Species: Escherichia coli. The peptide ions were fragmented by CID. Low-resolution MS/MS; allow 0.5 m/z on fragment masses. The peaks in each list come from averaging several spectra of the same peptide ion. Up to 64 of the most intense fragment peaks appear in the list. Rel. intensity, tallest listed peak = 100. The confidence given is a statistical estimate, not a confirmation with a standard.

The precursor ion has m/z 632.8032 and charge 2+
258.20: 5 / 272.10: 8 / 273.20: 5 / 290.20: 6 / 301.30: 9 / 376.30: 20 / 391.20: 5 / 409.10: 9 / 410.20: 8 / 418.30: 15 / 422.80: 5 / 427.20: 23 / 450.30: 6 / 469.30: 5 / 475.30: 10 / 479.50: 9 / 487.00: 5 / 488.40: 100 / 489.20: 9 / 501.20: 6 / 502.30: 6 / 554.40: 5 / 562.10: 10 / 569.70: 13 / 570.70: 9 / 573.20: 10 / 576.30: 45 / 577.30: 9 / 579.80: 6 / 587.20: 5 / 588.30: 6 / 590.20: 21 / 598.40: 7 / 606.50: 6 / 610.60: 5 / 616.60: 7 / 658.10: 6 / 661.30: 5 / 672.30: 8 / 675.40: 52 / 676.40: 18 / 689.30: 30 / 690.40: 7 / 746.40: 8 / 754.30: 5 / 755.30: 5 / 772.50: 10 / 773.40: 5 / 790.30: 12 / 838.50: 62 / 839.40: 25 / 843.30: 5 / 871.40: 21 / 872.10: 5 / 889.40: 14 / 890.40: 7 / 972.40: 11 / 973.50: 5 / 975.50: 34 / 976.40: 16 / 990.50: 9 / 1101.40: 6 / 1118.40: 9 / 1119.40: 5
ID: C[Carbamidomethyl]EHYVTVTQK [0.99]
Intensity explained: 73%
Backbone bonds with an ion: 8 of 9
Fragment ions:
258.20: 5 y2-17 / 272.10: 8 b2-18 / 273.20: 5 none / 290.20: 6 b2 / 301.30: 9 none / 376.30: 20 y3 / 391.20: 5 none / 409.10: 9 b3-18 / 410.20: 8 none / 418.30: 15 none / 422.80: 5 none / 427.20: 23 b3 / 450.30: 6 none / 469.30: 5 none / 475.30: 10 y4 / 479.50: 9 none / 487.00: 5 none / 488.40: 100 y8(2+) / 489.20: 9 none / 501.20: 6 none / 502.30: 6 none / 554.40: 5 none / 562.10: 10 none / 569.70: 13 none / 570.70: 9 none / 573.20: 10 b4-17 / 576.30: 45 y5 / 577.30: 9 y5 isotope / 579.80: 6 none / 587.20: 5 none / 588.30: 6 none / 590.20: 21 b4 / 598.40: 7 none / 606.50: 6 none / 610.60: 5 none / 616.60: 7 none / 658.10: 6 none / 661.30: 5 a5 / 672.30: 8 none / 675.40: 52 y6 / 676.40: 18 y6 isotope / 689.30: 30 b5 / 690.40: 7 b5 isotope / 746.40: 8 none / 754.30: 5 none / 755.30: 5 none / 772.50: 10 none / 773.40: 5 none / 790.30: 12 b6 / 838.50: 62 y7 / 839.40: 25 y7 isotope / 843.30: 5 none / 871.40: 21 b7-18 / 872.10: 5 none / 889.40: 14 b7 / 890.40: 7 b7 isotope / 972.40: 11 b8-18 / 973.50: 5 b8-18 isotope / 975.50: 34 y8 / 976.40: 16 y8 isotope / 990.50: 9 b8 / 1101.40: 6 b9-17 / 1118.40: 9 b9 / 1119.40: 5 b9 isotope